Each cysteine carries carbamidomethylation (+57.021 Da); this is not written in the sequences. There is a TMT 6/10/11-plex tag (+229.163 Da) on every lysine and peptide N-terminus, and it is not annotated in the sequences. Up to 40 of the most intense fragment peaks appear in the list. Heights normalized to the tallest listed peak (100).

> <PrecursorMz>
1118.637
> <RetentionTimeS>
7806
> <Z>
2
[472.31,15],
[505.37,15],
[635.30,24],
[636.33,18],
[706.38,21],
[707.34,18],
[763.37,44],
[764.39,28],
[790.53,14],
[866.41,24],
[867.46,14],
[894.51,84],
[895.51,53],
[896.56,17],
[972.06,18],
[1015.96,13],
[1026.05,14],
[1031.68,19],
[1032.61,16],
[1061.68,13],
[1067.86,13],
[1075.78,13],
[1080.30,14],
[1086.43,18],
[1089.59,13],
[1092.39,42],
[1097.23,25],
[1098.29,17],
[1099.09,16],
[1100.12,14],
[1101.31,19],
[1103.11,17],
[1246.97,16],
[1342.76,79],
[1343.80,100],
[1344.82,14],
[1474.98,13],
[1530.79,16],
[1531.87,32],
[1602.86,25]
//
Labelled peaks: 894.51 is b6; 1342.76 is y10; 895.51 is b6+i; 763.37 is b5; 1092.39 is b8; 635.30 is b3; 866.41 is a6; 706.38 is b4; 1031.68 is y7; 1530.79 is y12; 472.31 is b2; 505.37 is y2; 790.53 is y5
Match: ELYAGMPTIQITALEK (0.99)
Mods: only the fixed ones
Theoretical neutral mass: 2235.2590 Da
Explained intensity: 45%
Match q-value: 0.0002
Protein: HEAT repeat-containing protein 1 (HEATR1, Q9H583)
Location: 1094-1109
Species: Homo sapiens
Stretches of unproven order: E1-L2, P7-T8, Q10-I11, T12-L14, E15-K16

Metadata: The sample is from Homo sapiens. Conditions of this sample: fraction: 17. The sample was digested using trypsin. Instrument: Orbitrap Fusion Lumos, CID. Fragment masses are of low resolution, good to about 0.5 m/z.